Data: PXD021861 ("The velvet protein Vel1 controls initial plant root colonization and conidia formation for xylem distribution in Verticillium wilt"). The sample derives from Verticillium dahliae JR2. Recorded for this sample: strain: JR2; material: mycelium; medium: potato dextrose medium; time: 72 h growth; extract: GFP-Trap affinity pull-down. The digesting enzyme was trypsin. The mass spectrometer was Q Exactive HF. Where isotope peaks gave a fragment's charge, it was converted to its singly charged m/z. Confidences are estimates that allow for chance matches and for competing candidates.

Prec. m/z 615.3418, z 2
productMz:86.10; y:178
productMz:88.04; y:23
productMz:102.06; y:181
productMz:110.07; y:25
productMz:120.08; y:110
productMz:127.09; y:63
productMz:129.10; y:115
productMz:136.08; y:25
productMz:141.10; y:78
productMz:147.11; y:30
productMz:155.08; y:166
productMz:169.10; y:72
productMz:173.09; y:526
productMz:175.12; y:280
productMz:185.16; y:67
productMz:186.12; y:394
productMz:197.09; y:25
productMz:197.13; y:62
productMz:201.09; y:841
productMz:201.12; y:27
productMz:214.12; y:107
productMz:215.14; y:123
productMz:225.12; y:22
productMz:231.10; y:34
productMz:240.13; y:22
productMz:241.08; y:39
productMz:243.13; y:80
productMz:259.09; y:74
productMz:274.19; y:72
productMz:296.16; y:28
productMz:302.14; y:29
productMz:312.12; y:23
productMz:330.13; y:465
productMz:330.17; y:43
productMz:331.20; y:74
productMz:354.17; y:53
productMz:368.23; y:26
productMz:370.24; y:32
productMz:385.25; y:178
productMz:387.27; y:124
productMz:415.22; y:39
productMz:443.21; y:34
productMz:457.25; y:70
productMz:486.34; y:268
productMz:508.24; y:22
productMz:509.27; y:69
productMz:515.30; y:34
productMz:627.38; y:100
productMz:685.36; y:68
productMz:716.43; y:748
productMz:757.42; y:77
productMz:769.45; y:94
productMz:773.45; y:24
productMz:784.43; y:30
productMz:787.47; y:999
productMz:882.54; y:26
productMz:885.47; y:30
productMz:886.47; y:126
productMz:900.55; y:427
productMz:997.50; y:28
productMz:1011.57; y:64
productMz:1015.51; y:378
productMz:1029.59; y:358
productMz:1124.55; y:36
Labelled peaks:
y1 175.12
y2 274.19
y3 387.27
y4 486.34
y6 716.43
y7 787.47
y8 900.55
y9 1029.59
y9²⁺ 515.30
b2 201.09
b3 330.13
b4 443.21
y3-NH3 370.24
y7-H2O 769.45
y8-H2O 882.54
b3-H2O 312.12
a2 173.09
a3 302.14
a4 415.22
EL-CO internal 215.14
EL-H2O internal 225.12
TE internal 231.10
EE-H2O internal 241.08
EL internal 243.13
EE internal 259.09
TEV internal 330.17
Imm-L/I 86.10
Imm-E 102.06
Rank 1: AEELATEVIVR - confident, 99%
PTMs: none | Precursor error: +2.2 ppm | Intensity explained: 68% | Bonds covered: 8 of 10